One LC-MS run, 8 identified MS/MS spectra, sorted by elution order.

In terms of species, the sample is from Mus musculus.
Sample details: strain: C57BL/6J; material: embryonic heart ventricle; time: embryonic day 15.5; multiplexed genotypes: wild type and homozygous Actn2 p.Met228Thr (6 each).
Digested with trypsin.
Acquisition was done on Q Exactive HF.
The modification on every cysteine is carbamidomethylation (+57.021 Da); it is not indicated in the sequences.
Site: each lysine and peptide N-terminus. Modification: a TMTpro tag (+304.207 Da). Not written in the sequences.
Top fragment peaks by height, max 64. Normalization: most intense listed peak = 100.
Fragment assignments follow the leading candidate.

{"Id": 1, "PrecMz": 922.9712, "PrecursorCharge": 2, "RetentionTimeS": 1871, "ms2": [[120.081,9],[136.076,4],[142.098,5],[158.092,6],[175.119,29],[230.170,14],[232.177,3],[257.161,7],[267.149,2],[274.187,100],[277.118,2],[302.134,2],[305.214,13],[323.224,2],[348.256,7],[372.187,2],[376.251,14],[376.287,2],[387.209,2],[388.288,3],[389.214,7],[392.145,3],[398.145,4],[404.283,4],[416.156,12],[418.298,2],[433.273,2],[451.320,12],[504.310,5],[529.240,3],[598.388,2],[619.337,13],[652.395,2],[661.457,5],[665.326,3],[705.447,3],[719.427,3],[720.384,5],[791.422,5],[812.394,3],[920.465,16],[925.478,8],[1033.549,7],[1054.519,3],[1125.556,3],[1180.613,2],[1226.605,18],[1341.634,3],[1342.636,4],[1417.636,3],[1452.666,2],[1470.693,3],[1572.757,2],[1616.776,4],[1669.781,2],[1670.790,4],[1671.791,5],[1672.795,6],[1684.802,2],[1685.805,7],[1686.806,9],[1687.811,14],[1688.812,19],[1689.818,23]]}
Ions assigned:
* 120.08 = immonium F
* 158.09 = y(1)-NH3
* 175.12 = y(1)
* 257.16 = y(2)-NH3
* 274.19 = y(2)
* 277.12 = int. FE
* 302.13 = int. TAE
* 305.21 = intact tag
* 348.26 = a(1)
* 372.19 = y(3)-NH3
* 376.25 = b(1)
* 389.21 = y(3)
* 392.15 = int. FED
* 504.31 = b(2)
* 619.34 = b(3)
* 665.33 = y(5)
* 720.38 = b(4)
* 791.42 = b(5)
* 812.39 = y(6)
* 920.47 = b(6)
* 925.48 = y(7)
* 1033.55 = b(7)
* 1054.52 = y(8)
* 1125.56 = y(9)
* 1180.61 = b(8)
* 1226.61 = y(10)
* 1341.63 = y(11)
* 1342.64 = y(11) M+1
* 1452.67 = y(12)-NH3
Candidate: AQDTAELFFEDVR [confident]
Molecular formula: C76[13C]7H126N18[15N]2O27
Error: +0.1 ppm
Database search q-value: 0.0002

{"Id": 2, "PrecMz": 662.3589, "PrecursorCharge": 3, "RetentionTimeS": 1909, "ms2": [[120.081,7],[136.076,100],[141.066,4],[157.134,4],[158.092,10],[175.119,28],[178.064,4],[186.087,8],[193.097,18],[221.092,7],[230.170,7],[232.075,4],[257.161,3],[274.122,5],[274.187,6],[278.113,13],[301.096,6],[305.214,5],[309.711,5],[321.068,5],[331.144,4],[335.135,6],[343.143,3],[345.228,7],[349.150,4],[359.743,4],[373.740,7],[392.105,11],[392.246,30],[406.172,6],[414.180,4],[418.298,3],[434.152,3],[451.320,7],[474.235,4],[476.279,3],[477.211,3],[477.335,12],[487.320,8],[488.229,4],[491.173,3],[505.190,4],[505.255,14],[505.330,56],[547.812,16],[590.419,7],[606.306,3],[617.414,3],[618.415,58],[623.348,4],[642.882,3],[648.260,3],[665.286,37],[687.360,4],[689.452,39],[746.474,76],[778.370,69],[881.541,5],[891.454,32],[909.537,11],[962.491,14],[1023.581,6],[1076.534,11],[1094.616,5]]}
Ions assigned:
* 136.08 = immonium Y
* 158.09 = y(1)-NH3
* 175.12 = y(1)
* 186.09 = int. NA
* 193.10 = int. GY-CO
* 221.09 = int. GY
* 232.08 = int. CA
* 257.16 = y(2)-NH3
* 274.12 = int. LC
* 274.19 = y(2)
* 278.11 = int. YN
* 305.21 = intact tag
* 321.07 = int. CC
* 331.14 = int. CAV
* 335.14 = int. GYN
* 345.23 = y(3)
* 349.15 = int. YNA
* 392.11 = int. CCA
* 392.25 = b(1)
* 406.17 = int. AGYN
* 434.15 = int. LCC
* 477.34 = a(2)
* 487.32 = b(2)-H2O
* 488.23 = y(4)-NH3
* 491.17 = int. CCAV
* 505.19 = int. LCCA
* 505.26 = y(4)
* 505.33 = b(2)
* 590.42 = a(3)
* 618.42 = b(3)
* 648.26 = y(5)-NH3
* 665.29 = y(5)
* 689.45 = b(4)
* 746.47 = b(5)
* 778.37 = y(6)
* 881.54 = a(6)
* 891.45 = y(7)
* 909.54 = b(6)
* 962.49 = y(8)
* 1023.58 = b(7)
* 1076.53 = y(9)
* 1094.62 = b(8)
Candidate: SIIAGYNAILCCAVR [confident]
Molecular formula: C80[13C]7H146N22[15N]2O24S2
Error: -0.5 ppm
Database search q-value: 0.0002

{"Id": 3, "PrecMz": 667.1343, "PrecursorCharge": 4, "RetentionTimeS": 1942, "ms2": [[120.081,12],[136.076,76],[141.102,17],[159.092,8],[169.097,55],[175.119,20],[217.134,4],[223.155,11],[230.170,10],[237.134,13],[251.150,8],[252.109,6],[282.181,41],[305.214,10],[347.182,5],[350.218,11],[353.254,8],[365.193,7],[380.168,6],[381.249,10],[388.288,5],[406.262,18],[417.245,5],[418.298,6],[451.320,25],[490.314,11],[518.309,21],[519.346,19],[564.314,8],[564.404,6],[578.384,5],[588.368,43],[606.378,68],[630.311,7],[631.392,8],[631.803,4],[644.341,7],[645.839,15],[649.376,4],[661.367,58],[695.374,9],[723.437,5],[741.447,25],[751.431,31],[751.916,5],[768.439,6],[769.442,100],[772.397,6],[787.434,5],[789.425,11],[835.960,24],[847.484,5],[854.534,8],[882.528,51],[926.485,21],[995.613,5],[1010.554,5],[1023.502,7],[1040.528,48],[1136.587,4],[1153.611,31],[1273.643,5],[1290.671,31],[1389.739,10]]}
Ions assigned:
* 120.08 = immonium F
* 136.08 = immonium Y
* 141.10 = int. PA-CO
* 169.10 = int. PA
* 175.12 = y(1)
* 223.16 = int. HI-CO
* 237.13 = int. VH
* 251.15 = int. HI
* 252.11 = int. NH
* 282.18 = int. LPA
* 305.21 = intact tag
* 350.22 = int. IVH
* 365.19 = int. HIN
* 380.17 = int. NHQ
* 381.25 = int. PAIV
* 406.26 = b(1)
* 417.25 = y(3)
* 518.31 = int. PAIVH
* 519.35 = b(2)
* 564.31 = y(4)
* 578.38 = a(3)
* 588.37 = b(3)-H2O
* 606.38 = b(3)
* 631.39 = int. PAIVHI
* 644.34 = y(5)-NH3
* 645.84 = y(10)^2+
* 661.37 = y(5)
* 695.37 = y(11)^2+
* 741.45 = a(4)
* 751.43 = b(4)-H2O
* 751.92 = y(12)^2+
* 769.44 = b(4)
* 772.40 = y(6)-NH3
* 787.43 = y(13)^2+
* 789.43 = y(6)
* 835.96 = y(14)^2+
* 854.53 = a(5)
* 882.53 = b(5)
* 926.49 = y(7)
* 995.61 = b(6)
* 1023.50 = y(8)-NH3
* 1040.53 = y(8)
* 1136.59 = y(9)-NH3
* 1153.61 = y(9)
* 1273.64 = y(10)-NH3
* 1290.67 = y(10)
* 1389.74 = y(11)
Candidate: TLSYLLPAIVHINHQPFLER [confident]
Molecular formula: C119[13C]7H198N30[15N]2O31
Error: +0.2 ppm
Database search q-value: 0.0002

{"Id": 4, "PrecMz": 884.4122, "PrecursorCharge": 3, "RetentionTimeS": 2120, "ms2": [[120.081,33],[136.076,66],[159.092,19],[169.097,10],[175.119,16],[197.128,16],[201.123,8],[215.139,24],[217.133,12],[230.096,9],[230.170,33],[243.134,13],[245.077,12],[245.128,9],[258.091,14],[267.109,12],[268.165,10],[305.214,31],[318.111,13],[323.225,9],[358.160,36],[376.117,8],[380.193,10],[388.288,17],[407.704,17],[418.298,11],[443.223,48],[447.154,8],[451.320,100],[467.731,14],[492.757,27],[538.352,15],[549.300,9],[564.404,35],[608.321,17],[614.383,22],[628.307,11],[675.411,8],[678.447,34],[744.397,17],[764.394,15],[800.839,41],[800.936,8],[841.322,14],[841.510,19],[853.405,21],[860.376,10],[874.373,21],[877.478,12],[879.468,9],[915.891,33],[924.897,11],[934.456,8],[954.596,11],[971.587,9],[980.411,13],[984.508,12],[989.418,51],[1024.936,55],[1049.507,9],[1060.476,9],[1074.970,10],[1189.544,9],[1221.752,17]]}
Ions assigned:
* 120.08 = immonium F
* 136.08 = immonium Y
* 201.12 = y(2)-H2O
* 305.21 = intact tag
* 608.32 = b(3)
* 800.84 = b(12)^2+
* 853.41 = b(6)
* 874.37 = b(13)^2+
* 915.89 = b(14)-H2O^2+
* 924.90 = b(14)^2+
* 980.41 = b(15)-H2O^2+
* 989.42 = b(15)^2+
* 1024.94 = b(16)^2+
Candidate: TSDMGGYATCHDFTEAVITALS [fairly confident]
Molecular formula: C107[13C]7H176N26[15N]2O40S2
Error: -2.6 ppm
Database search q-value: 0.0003

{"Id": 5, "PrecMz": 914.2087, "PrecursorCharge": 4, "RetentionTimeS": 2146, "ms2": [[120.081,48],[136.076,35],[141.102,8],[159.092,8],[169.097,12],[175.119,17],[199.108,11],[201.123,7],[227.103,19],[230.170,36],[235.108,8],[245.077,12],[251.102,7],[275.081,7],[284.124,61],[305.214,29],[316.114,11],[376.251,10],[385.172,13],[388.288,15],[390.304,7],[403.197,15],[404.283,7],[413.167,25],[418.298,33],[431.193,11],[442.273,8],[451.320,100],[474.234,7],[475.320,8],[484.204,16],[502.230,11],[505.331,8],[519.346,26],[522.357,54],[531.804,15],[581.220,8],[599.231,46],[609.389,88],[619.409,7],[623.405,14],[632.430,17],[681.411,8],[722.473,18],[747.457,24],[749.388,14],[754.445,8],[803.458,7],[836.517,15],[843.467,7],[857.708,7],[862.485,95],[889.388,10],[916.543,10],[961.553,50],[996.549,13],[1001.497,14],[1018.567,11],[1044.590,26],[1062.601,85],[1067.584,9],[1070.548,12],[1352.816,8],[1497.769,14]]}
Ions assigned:
* 120.08 = immonium F
* 136.08 = immonium Y
* 141.10 = int. PA-CO
* 169.10 = int. PA
* 199.11 = int. TP
* 201.12 = int. VT
* 227.10 = int. PE
* 235.11 = int. SF
* 245.08 = int. DE
* 251.10 = int. YS
* 275.08 = int. CN
* 284.12 = int. PAD
* 305.21 = intact tag
* 316.11 = int. ADE
* 385.17 = int. TPAD
* 390.30 = a(1)
* 413.17 = int. PADE
* 418.30 = b(1)
* 431.19 = int. PEGF
* 451.32 = y(1)
* 484.20 = int. PADEA
* 502.23 = int. PEGFA
* 505.33 = y(2)-NH3
* 519.35 = b(2)
* 522.36 = y(2)
* 599.23 = int. PADEAD
* 609.39 = y(3)
* 632.43 = b(3)
* 722.47 = y(4)
* 747.46 = b(4)
* 749.39 = y(11)^2+
* 836.52 = y(5)
* 862.49 = b(5)
* 961.55 = b(6)
* 996.55 = y(6)
* 1044.59 = b(7)-H2O
* 1062.60 = b(7)
* 1067.58 = y(7)
* 1497.77 = y(11)
Candidate: LTIDDVTPADEADYSFVPEGFACNLSAK [confident]
Molecular formula: C150[13C]14H251N33[15N]4O54S
Error: -1.3 ppm
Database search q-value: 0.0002

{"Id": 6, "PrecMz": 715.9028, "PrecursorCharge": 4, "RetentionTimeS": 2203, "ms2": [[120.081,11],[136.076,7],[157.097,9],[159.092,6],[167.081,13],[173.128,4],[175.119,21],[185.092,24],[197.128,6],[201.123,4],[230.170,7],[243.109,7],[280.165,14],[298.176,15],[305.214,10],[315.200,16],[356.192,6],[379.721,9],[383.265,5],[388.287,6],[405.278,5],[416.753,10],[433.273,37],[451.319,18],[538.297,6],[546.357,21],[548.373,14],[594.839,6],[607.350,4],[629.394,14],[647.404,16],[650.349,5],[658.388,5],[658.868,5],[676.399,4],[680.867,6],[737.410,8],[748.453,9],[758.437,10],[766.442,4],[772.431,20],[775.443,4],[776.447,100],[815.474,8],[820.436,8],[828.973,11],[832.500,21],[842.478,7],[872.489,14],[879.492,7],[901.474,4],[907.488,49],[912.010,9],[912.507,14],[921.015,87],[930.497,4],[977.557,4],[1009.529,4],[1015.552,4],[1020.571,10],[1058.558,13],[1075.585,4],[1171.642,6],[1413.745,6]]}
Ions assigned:
* 157.10 = int. PS-CO
* 167.08 = int. PS-H2O
* 173.13 = int. SI-CO
* 175.12 = y(1)
* 185.09 = int. PS
* 201.12 = int. SI
* 243.11 = int. NQ
* 280.17 = int. LPS-H2O
* 298.18 = int. LPS
* 305.21 = intact tag
* 356.19 = int. LNQ
* 405.28 = a(1)
* 416.75 = y(7)^2+
* 433.27 = b(1)
* 538.30 = y(10)^2+
* 546.36 = b(2)
* 594.84 = y(11)^2+
* 629.39 = b(3)-H2O
* 647.40 = b(3)
* 650.35 = y(12)-NH3^2+
* 658.87 = y(12)^2+
* 748.45 = a(4)
* 758.44 = b(4)-H2O
* 772.43 = y(14)^2+
* 776.45 = b(4)
* 815.47 = y(7)-NH3
* 828.97 = y(15)^2+
* 832.50 = y(7)
* 872.49 = y(16)^2+
* 879.49 = a(5)
* 907.49 = b(5)
* 912.01 = y(17)-H2O^2+
* 912.51 = y(17)-NH3^2+
* 921.02 = y(17)^2+
* 930.50 = y(8)-NH3
* 977.56 = y(18)^2+
* 1020.57 = b(6)
* 1058.56 = y(10)-NH3
* 1075.59 = y(10)
* 1171.64 = y(11)-NH3
* 1413.75 = y(13)-NH3
Candidate: QLTEMLPSILNQLGADSLTSLRR [confident]
Molecular formula: C117[13C]7H215N33[15N]2O39S
Error: +0.3 ppm
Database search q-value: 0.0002

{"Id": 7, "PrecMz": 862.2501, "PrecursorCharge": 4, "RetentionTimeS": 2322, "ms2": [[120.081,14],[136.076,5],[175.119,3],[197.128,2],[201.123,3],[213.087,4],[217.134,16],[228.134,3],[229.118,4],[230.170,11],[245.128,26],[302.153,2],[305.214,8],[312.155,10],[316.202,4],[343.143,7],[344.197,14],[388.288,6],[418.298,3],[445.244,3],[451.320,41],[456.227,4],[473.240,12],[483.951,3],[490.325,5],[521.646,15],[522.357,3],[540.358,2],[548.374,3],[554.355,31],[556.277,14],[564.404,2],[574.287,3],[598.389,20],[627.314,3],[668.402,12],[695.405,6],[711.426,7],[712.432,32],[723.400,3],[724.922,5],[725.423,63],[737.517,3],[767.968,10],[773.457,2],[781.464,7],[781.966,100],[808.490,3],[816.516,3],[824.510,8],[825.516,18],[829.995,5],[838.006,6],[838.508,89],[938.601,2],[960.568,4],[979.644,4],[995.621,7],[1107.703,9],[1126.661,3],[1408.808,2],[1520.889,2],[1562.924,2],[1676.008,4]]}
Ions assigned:
* 120.08 = immonium F
* 201.12 = int. VE-CO
* 217.13 = int. PF-CO
* 228.13 = int. NL
* 229.12 = int. VE
* 245.13 = int. PF
* 302.15 = int. MGL
* 305.21 = intact tag
* 343.14 = int. PMN
* 344.20 = int. PFV
* 451.32 = y(1)
* 456.23 = int. PMNL
* 473.24 = int. PFVE
* 490.33 = b(3)^2+
* 554.36 = b(4)^2+
* 574.29 = int. PFVET
* 598.39 = y(2)
* 668.40 = b(6)^2+
* 695.41 = y(3)-NH3
* 712.43 = y(3)
* 725.42 = b(7)^2+
* 737.52 = b(1)
* 773.46 = b(8)-NH3^2+
* 781.97 = b(8)^2+
* 808.49 = y(4)-NH3
* 825.52 = y(4)
* 830.00 = b(9)-NH3^2+
* 838.51 = b(9)^2+
* 938.60 = y(5)
* 960.57 = b(11)^2+
* 979.64 = b(3)
* 995.62 = y(6)
* 1107.70 = b(4)
* 1126.66 = y(7)
* 1562.92 = b(8)
* 1676.01 = b(9)
Candidate: KLEQPMNLIPFVETAMGLLNFK [confident]
Molecular formula: C141[13C]21H264N30[15N]6O40S2
Error: +0.4 ppm
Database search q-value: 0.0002

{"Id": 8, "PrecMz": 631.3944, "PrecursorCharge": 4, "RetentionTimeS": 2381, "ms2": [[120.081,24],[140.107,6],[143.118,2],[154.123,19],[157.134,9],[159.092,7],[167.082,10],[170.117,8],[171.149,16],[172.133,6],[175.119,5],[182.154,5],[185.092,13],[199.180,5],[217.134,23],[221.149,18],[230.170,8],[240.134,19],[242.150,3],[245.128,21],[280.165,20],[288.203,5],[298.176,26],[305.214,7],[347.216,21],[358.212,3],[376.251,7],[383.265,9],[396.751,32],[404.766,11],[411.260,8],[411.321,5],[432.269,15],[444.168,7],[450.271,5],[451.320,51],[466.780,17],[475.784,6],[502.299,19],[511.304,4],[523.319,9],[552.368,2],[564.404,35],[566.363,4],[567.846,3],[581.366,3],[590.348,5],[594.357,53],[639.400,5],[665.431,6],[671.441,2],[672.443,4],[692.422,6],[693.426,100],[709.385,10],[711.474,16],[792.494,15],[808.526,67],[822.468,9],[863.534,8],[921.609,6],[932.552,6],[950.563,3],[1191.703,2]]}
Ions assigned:
* 120.08 = immonium F
* 167.08 = int. PS-H2O
* 185.09 = int. PS
* 217.13 = int. PF-CO
* 242.15 = int. ALG
* 245.13 = int. PF
* 280.17 = int. IPS-H2O
* 298.18 = int. IPS
* 305.21 = intact tag
* 358.21 = int. LPF
* 376.25 = b(1)
* 404.77 = y(4)^2+
* 411.26 = int. IPSL
* 451.32 = y(1)
* 523.32 = b(2)
* 564.40 = y(2)
* 566.36 = a(3)
* 594.36 = b(3)
* 665.43 = a(4)
* 693.43 = b(4)
* 711.47 = y(3)
* 792.49 = b(5)
* 808.53 = y(4)
* 863.53 = b(6)
* 921.61 = y(5)
* 932.55 = b(7)-H2O
* 950.56 = b(7)
* 1191.70 = b(10)
Candidate: AFAVVASALGIPSLLPFLK [confident]
Molecular formula: C110[13C]14H202N22[15N]4O28
Error: -1.9 ppm
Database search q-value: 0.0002